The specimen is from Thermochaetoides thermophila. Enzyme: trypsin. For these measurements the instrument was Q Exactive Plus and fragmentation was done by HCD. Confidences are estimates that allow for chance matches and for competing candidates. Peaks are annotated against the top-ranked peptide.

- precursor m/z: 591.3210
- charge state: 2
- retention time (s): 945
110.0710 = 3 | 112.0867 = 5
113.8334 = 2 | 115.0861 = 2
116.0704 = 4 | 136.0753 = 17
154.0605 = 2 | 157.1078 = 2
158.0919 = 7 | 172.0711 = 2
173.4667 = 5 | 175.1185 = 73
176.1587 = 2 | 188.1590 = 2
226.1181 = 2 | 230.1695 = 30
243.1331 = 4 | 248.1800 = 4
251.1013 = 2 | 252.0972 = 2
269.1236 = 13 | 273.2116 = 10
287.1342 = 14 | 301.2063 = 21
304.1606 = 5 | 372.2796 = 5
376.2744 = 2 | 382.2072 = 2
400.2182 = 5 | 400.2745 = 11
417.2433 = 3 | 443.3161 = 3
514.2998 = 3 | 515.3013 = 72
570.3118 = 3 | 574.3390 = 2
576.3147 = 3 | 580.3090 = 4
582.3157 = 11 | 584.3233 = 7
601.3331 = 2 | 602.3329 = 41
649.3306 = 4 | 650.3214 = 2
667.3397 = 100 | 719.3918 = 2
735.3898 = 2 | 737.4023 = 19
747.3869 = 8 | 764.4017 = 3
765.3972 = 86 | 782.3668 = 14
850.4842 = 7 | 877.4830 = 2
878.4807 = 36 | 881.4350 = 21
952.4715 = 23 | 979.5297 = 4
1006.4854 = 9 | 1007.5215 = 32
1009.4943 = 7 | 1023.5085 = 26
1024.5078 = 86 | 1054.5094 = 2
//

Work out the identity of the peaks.
* 175.1185 = y1 +R
* 304.1606 = y2 +E
* 417.2433 = y3 +I
* 580.3090 = y4 +Y
* 667.3397 = y5 +S
* 782.3668 = y6 +D
* 881.4350 = y7 +V
* 301.2063 = b1 +[+229.1629]-A
* 400.2745 = b2 +V
* 515.3013 = b3 +D
* 602.3329 = b4 +S
* 765.3972 = b5 +Y
* 878.4807 = b6 +I
* 1007.5215 = b7 +E
* 157.1078 = y1-18
* 158.0919 = y1-17
* 287.1342 = y2-17
* 400.2182 = y3-17
* 649.3306 = y5-18
* 584.3233 = b4-18
* 747.3869 = b5-18
* 273.2116 = a1
* 372.2796 = a2
* 574.3390 = a4
* 737.4023 = a5
* 850.4842 = a6
* 979.5297 = a7
* 582.3157 = prec-18^2+
* 243.1331 = internal-IE
* 251.1013 = internal-SY
* 112.0867 = immonium R-17
* 136.0753 = immonium Y
* 230.1695 = whole tag

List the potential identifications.
[+229.1629]-AVDSYIER, 0.99

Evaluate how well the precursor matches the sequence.
Against the calculated m/z of 591.3218, the error is -1.4 ppm.